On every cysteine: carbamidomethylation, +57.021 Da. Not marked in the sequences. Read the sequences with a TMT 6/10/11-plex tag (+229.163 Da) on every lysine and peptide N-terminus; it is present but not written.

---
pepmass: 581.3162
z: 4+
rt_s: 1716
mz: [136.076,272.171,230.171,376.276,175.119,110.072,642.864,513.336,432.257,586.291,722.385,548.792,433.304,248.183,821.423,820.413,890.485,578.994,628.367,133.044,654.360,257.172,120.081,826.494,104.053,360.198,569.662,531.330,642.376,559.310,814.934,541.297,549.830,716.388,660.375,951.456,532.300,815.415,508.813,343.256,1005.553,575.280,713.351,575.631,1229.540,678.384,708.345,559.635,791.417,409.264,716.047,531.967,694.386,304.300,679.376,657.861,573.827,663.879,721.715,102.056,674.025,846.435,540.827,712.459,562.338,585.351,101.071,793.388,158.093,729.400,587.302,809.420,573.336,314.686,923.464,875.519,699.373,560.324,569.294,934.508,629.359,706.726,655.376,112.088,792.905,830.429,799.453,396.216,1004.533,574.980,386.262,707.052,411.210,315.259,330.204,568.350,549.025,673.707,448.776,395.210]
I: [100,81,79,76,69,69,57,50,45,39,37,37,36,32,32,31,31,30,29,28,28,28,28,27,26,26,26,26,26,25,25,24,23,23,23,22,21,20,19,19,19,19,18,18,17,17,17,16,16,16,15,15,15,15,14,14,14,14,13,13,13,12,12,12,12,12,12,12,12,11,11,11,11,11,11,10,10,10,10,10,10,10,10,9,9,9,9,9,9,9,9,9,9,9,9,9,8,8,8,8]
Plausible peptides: {"KTEPPSADAGTDYVGISR": "99%"}
Elemental formula: C95[13C]8H166N24[15N]2O34 | Monoisotopic mass: 2321.2269 Da | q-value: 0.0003 | Organism: Rattus norvegicus
Peaks accounted for: 136.076 [immonium Y], 230.171 [whole tag], 175.119 [y1], 642.864 [b8^2], 432.257 [y4], 531.330 [y5], 814.934 [b12^2], 549.830 [b6^2], 678.384 [b9^2], 791.417 [y7-18], 409.264 [b3^2], 694.386 [y6], 102.056 [immonium E], 540.827 [b6-18^2], 585.351 [b7^2], 158.093 [y1-17], 809.420 [y7], 112.088 [immonium R-17]
Likely co-fragmented peptide: SLETCMYDHK [z=3] - 376.276 [y1], 513.336 [y2], 628.367 [y3], 660.375 [b4], 820.413 [b5], 1229.540 [b8]

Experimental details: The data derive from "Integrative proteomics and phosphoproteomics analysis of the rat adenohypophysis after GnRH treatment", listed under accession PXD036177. Organism(s): Rattus norvegicus. Recorded for this sample: material: adenohypophysis; multiplexed conditions: negative control and GnRH (gonadorelin) treated. Digestion was done with trypsin. For these measurements the instrument was Q Exactive HF and fragmentation was done by HCD.